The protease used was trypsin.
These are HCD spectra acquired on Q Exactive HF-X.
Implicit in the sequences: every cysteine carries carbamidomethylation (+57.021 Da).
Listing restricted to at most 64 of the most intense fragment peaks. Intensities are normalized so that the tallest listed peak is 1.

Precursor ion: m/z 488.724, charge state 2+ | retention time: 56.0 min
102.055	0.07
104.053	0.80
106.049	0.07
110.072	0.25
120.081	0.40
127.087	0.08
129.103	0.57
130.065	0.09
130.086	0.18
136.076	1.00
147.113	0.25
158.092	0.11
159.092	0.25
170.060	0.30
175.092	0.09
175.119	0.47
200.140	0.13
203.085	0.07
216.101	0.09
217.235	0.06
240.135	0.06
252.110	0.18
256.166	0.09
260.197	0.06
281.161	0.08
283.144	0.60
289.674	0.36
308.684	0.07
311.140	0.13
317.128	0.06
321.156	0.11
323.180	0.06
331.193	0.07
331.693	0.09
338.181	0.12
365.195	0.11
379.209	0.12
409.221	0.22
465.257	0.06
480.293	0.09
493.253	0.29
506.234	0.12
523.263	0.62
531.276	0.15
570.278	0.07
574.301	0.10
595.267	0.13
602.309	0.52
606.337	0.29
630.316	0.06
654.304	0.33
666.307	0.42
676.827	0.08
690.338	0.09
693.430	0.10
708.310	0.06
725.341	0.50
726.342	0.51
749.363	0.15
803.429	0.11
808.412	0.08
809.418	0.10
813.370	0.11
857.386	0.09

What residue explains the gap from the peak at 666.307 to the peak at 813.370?
The spacing of 147.063 matches phenylalanine (F), whose residue mass is 147.068.

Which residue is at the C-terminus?
R (arginine).

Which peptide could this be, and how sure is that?
YFACLM[Oxidation]R 98%

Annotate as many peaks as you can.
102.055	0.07 [?]
104.053	0.80 [immonium M]
106.049	0.07 [?]
110.072	0.25 [?]
120.081	0.40 [immonium F]
127.087	0.08 [?]
129.103	0.57 [?]
130.065	0.09 [?]
130.086	0.18 [?]
136.076	1.00 [immonium Y]
147.113	0.25 [?]
158.092	0.11 [y1-NH3]
159.092	0.25 [?]
170.060	0.30 [?]
175.092	0.09 [?]
175.119	0.47 [y1]
200.140	0.13 [?]
203.085	0.07 [?]
216.101	0.09 [?]
217.235	0.06 [?]
240.135	0.06 [?]
252.110	0.18 [?]
256.166	0.09 [?]
260.197	0.06 [?]
281.161	0.08 [?]
283.144	0.60 [a2]
289.674	0.36 [?]
308.684	0.07 [?]
311.140	0.13 [b2]
317.128	0.06 [?]
321.156	0.11 [?]
323.180	0.06 [?]
331.193	0.07 [?]
331.693	0.09 [?]
338.181	0.12 [?]
365.195	0.11 [?]
379.209	0.12 [?]
409.221	0.22 [?]
465.257	0.06 [?]
480.293	0.09 [?]
493.253	0.29 [?]
506.234	0.12 [?]
523.263	0.62 [?]
531.276	0.15 [?]
570.278	0.07 [?]
574.301	0.10 [?]
595.267	0.13 [y4]
602.309	0.52 [y5-CH4SO]
606.337	0.29 [?]
630.316	0.06 [?]
654.304	0.33 [?]
666.307	0.42 [y5]
676.827	0.08 [?]
690.338	0.09 [?]
693.430	0.10 [?]
708.310	0.06 [?]
725.341	0.50 [?]
726.342	0.51 [?]
749.363	0.15 [?]
803.429	0.11 [?]
808.412	0.08 [?]
809.418	0.10 [?]
813.370	0.11 [y6]
857.386	0.09 [?]

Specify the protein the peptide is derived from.
NADH dehydrogenase [ubiquinone] 1 beta subcomplex subunit 9 (Ndufb9, Q9CQJ8), residues 39 to 45.